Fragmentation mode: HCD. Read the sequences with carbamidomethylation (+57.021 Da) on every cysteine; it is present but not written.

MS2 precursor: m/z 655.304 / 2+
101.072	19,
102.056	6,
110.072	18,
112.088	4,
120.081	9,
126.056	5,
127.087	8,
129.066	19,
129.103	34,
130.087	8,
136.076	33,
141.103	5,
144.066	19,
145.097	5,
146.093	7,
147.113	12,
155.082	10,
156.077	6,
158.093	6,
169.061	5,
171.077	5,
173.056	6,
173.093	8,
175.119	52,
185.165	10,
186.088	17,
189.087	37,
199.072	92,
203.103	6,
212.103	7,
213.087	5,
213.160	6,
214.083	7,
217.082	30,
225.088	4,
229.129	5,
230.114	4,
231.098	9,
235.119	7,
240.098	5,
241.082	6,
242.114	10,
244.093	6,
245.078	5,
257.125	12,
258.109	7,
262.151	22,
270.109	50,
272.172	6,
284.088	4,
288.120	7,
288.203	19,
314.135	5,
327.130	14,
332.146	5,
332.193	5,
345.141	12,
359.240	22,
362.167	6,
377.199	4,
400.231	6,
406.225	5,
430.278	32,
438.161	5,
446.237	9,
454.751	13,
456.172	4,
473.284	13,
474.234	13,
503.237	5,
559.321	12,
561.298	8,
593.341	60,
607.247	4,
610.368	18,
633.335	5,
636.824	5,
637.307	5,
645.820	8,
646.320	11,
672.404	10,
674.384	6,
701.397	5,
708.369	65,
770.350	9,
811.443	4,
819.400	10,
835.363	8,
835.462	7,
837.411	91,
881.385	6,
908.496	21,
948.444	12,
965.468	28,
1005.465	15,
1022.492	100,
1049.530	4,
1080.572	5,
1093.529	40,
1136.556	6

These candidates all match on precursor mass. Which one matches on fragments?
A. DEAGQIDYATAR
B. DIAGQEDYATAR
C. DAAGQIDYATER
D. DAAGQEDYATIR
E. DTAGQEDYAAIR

E
Ion types: b and y; matched: 2 for A, 1 for B, 2 for C, 3 for D and 13 for E.

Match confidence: secure
Labelled peaks:
175.12,y1
288.20,y2
359.24,y3
430.28,y4
593.34,y5
708.37,y6
837.41,y7
965.47,y8
1022.49,y9
1093.53,y10
217.08,b2
288.12,b3
345.14,b4
158.09,y1-17
819.40,y7-18
948.44,y8-17
474.23,y8-18^2
1005.47,y9-17
503.24,y9-17^2
199.07,b2-18
270.11,b3-18
327.13,b4-18
456.17,b5-17
189.09,a2
129.07,internal-AG
145.10,internal-TA-28
155.08,internal-TA-18
173.09,internal-TA
186.09,internal-GQ
212.10,internal-TAG-18
230.11,internal-TAG
240.10,internal-QE-18
245.08,internal-ED
257.13,internal-AGQ
258.11,internal-QE
101.07,imm. Q
102.06,imm. E
112.09,imm. R-17
136.08,imm. Y